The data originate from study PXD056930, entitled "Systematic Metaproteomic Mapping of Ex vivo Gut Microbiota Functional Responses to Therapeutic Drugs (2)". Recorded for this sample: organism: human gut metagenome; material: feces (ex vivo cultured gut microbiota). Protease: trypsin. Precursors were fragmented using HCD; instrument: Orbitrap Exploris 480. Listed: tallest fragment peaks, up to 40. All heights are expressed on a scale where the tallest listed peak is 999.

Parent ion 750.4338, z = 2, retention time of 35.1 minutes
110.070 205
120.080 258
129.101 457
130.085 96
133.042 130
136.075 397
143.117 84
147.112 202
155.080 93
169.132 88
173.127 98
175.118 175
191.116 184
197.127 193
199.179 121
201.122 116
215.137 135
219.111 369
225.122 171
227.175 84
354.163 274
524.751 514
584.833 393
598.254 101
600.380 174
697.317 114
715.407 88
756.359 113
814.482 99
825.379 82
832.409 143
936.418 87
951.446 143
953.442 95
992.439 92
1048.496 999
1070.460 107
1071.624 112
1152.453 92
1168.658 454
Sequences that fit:
1. AFLPGSLVDTRPVK (99%)
Mods: none
Formula: C69H114N18O19
Calculated mass: 1498.8508 Da
Share of listed intensity explained: 35%
Cleavages seen: 6 of 13
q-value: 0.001
Observed mass: 1498.853 Da
Order not shown by the fragments: A1-F2, P4-L7, T10-V13
Fragment matches: 129.101 -> y1-H2O; 1168.658 -> y11; 584.833 -> y11++; 219.111 -> b2; 120.080 -> Imm-F; 147.112 -> y1; 191.116 -> a2; 600.380 -> y5; 814.482 -> y7; 130.085 -> y1-NH3; 715.407 -> y6